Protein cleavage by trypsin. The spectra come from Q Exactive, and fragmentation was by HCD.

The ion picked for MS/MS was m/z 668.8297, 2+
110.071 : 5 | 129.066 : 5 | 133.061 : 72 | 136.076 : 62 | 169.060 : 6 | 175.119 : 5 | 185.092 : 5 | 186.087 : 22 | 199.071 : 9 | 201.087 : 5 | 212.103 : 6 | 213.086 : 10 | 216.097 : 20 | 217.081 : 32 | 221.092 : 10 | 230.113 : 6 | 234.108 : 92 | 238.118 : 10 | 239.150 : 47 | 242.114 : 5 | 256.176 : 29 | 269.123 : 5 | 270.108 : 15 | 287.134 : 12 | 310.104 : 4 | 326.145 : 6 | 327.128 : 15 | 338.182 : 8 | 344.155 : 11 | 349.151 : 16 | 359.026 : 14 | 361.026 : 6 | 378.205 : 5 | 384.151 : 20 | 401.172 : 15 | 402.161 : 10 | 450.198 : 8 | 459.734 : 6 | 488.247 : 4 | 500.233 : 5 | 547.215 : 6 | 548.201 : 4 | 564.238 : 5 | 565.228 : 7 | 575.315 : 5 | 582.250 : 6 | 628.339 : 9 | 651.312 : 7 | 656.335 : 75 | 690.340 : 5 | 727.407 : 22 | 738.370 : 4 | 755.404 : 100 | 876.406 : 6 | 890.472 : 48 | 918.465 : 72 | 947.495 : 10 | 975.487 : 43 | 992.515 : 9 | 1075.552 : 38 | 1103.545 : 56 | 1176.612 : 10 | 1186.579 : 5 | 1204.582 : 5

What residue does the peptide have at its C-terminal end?
Residue: asparagine (N).

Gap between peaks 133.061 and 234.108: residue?
Observed difference: 101.047. Matching residue: threonine (T). Residue mass: 101.048.

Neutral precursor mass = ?
1335.645 Da, obtained as 2 × (m/z − 1.00728).

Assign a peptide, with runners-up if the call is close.
VRPSSEVYGQTN [confident]

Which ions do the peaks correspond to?
755.404 b7, 234.108 y2, 656.335 b6, 133.061 y1, 918.465 b8, 136.076 Imm-Y, 1103.545 b10, 890.472 a8, 239.150 b2-17, 975.487 b9, 1075.552 a10, 217.081 y2-17, 256.176 b2, 727.407 a7, 186.087 int(GQ), 216.097 y2-18, 349.151 int(YGQ), 287.134 int(GQT), 344.155 y3-18, 947.495 a9, 221.092 int(YG), 402.161 y4-17, 628.339 a6, 450.198 int(YGQT), 565.228 y5-17, 212.103 int(QT-18), 459.734 b8^2, 582.250 y5, 230.113 int(QT), 269.123 int(GQT-18), 185.092 int(PS), 500.233 int(PSSEV), 378.205 b7^2, 1204.582 b11, 1186.579 b11-18, 564.238 y5-18, 488.247 b9^2, 738.370 b7-17

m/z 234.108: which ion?
That's y2 at m/z 234.108, in other words the last 2 residues (TN), charge 1+.